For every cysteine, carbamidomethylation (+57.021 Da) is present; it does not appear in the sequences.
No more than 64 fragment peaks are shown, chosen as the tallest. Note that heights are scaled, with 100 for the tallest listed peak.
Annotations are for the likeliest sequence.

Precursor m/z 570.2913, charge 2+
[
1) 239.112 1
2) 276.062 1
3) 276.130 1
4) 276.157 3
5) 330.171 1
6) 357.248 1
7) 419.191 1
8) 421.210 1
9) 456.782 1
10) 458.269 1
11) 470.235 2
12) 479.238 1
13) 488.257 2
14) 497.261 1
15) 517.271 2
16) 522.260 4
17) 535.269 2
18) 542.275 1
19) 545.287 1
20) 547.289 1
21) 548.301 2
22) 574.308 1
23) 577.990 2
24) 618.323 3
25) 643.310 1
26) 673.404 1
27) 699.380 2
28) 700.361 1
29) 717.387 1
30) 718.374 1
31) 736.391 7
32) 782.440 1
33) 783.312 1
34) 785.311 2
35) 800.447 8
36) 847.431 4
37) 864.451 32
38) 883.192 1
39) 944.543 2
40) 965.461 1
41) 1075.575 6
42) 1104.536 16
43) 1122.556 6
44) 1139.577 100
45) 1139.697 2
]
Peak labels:
- 276.157: y2+
- 522.260: y4+
- 736.391: y5+
- 864.451: y6+
- 276.130: b2+
- 618.323: b4+
- 717.387: b5+
- 718.374: y5-H2O+
- 800.447: y6-CH4SO+
- 847.431: y6-NH3+
- 699.380: b5-H2O+
- 700.361: b5-NH3+
- 1139.577: p+
Top candidate: FQQK(hib)VM(ox)EK
Certainty: 90%
Not ruled out: none
Modifications: hydroxyisobutyrylation on K4 and oxidation on M6 | Theoretical neutral mass: 1138.5692 Da | Mass error: -1.1 ppm | Matched intensity: 71% | Bonds covered: 5 of 7 | Protein: Erlin-1 (Erlin1, Q91X78) | Protein positions: 231-238

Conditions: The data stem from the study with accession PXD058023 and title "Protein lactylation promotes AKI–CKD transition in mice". The sample analysed here came from Mus musculus. Conditions of this sample: material: kidney. Proteins were cut into peptides with trypsin. MS instrument: timsTOF Pro. Where isotope peaks gave a fragment's charge, it was converted to its singly charged m/z.